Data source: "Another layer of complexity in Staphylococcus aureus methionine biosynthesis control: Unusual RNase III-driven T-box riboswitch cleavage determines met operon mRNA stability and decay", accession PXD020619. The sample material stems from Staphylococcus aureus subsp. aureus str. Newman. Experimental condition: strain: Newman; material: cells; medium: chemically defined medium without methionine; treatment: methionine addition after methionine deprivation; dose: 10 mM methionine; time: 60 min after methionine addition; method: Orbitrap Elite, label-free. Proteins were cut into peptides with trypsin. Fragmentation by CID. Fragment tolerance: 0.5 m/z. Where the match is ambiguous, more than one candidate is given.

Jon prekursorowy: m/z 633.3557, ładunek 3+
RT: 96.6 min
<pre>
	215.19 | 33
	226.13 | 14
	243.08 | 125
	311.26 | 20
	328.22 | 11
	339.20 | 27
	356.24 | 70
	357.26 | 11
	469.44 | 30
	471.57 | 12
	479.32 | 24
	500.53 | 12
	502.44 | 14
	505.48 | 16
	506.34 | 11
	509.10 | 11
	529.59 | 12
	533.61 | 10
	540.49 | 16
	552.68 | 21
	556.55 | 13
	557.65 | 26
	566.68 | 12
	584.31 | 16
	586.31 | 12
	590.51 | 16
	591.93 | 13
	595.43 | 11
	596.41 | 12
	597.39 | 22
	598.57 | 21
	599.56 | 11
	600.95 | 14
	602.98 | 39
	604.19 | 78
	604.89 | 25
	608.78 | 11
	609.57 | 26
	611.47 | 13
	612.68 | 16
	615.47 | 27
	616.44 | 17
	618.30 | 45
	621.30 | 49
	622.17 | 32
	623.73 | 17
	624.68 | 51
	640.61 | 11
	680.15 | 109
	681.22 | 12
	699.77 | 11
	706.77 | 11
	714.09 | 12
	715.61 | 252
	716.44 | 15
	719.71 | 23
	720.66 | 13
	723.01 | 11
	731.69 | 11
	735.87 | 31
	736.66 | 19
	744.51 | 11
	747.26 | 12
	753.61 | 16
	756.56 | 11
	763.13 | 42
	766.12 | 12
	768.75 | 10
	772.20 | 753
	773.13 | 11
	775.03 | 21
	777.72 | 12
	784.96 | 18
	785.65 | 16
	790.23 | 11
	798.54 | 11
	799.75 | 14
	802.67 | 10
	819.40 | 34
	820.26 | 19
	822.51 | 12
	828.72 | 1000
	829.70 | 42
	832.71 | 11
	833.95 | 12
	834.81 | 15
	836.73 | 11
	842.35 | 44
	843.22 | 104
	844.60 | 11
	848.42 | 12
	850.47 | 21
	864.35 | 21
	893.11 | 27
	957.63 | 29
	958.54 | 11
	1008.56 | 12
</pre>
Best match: [Carbamidomethyl]-NAIIATGSRPIEIPNFK, 0.75
Labelled peaks:
y_5 618.30
y_8 957.63
y_8++ 479.32
y_9++ 557.65
y_12++ 680.15
y_13++ 715.61
y_14++ 772.20
y_15++ 828.72
b_2 243.08
b_3 356.24
b_4 469.44
b_3-NH3 339.20
a_2 215.19
b_3 M+1 357.26
y_8 M+1 958.54